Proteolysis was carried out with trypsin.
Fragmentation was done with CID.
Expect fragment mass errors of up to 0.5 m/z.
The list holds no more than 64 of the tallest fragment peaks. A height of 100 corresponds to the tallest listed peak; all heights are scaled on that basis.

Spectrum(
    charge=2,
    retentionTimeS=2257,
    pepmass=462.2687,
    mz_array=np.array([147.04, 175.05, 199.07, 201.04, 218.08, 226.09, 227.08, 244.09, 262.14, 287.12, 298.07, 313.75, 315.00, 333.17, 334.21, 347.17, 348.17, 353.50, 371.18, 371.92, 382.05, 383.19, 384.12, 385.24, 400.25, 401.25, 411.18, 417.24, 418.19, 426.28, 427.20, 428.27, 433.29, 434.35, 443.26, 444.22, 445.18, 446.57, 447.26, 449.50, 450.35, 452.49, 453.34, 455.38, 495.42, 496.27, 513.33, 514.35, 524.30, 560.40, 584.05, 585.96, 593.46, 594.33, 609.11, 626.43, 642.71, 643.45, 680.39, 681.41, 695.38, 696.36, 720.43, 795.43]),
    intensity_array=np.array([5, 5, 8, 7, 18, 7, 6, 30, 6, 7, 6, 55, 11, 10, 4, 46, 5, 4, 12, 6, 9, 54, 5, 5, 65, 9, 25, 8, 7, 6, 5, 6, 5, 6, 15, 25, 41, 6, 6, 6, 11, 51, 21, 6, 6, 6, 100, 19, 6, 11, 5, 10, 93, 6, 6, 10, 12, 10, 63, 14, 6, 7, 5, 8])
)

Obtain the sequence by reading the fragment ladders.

The neutral mass calculated from the precursor m/z 462.2687 and charge 2+ is 922.523 Da.

y ladder (C-terminus first), start = water + proton (19.018):
y1 147.04: +128.02 = K/Q
y2 244.09: +97.05 = P
y3 400.25: +156.16 = R
y4 513.33: +113.08 = L/I
y5 626.43: +113.10 = L/I
Last y -> MH+ (whole peptide): 297.10 = a stretch of undetermined residues

Start at 1.007 (a proton) and follow the b series from the N-terminus:
b(n) 298.07: +297.06 = a stretch of undetermined residues
b(n) 411.18: +113.11 = L/I
b(n) 524.30: +113.12 = L/I
b(n) 680.39: +156.09 = R
Gap from the last b ion to MH+ - H2O: 225.13 = a gap consistent with K/Q + P

Result: <297.06>LLRP(K/Q), incomplete where a mass is shown. Mass does not tell L from I, so L stands for either.

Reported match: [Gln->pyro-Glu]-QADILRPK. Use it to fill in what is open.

[Gln->pyro-Glu]-QAD accounts for the 297.06 gap (calc. 297.096).
Total: 922.524 Da calculated, 922.523 Da from the precursor.

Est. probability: 99%
Assignments:
- y1, 147.04
- y2-18, 226.09
- y2, 244.09
- b3, 298.07
- y5^2, 313.75
- y6^2, 371.18
- y3-17 or a4, 383.19
- y3, 400.25
- y3 13C, 401.25
- b4, 411.18
- y4, 513.33
- y4 13C, 514.35
- b5, 524.30
- y5, 626.43
- b6, 680.39
- b6 13C, 681.41
- y7-17, 795.43